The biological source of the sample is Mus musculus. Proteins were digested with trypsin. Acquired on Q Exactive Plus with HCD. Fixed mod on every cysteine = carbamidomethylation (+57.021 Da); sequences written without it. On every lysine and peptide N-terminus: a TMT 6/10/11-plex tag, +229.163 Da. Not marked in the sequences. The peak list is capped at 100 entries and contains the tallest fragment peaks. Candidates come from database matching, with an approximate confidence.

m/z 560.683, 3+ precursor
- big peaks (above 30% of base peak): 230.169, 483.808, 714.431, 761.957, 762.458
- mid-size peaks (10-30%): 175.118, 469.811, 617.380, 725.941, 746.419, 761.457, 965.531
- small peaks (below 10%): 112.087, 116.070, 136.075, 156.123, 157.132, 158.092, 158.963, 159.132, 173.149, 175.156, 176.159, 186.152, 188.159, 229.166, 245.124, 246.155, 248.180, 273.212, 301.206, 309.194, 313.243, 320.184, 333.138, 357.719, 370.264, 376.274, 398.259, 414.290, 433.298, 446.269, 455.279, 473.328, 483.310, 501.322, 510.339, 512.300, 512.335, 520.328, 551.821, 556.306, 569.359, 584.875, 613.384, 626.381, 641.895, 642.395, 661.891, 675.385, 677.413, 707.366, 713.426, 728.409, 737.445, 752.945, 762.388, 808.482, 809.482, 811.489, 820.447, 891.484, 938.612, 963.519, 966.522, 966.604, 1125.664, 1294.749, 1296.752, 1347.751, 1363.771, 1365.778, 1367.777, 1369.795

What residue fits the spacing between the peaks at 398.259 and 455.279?
The gap amounts to 57.020; the matching residue is glycine (G) at residue mass 57.021.

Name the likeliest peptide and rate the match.
PAGGPKPPSGK, firm

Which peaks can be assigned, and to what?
{"whole tag": 230.17, "y4++": 309.19, "y5++": 357.72, "a2+": 370.26, "y1+": 376.27, "b2+": 398.26, "y2+": 433.30, "b3+": 455.28, "b6++": 483.81, "b4+": 512.30, "internal-GPK": 512.34, "y3+": 520.33, "internal-GGPK": 569.36, "y7++": 584.88, "y8++": 613.38, "y4+": 617.38, "y9++": 641.90, "y9++ isotope": 642.40, "y10++": 677.41, "y5+": 714.43, "a6+": 938.61, "b6+": 966.60}

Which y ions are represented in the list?
y1, y2, y3, y4, y5, y7, y8, y9 and y10.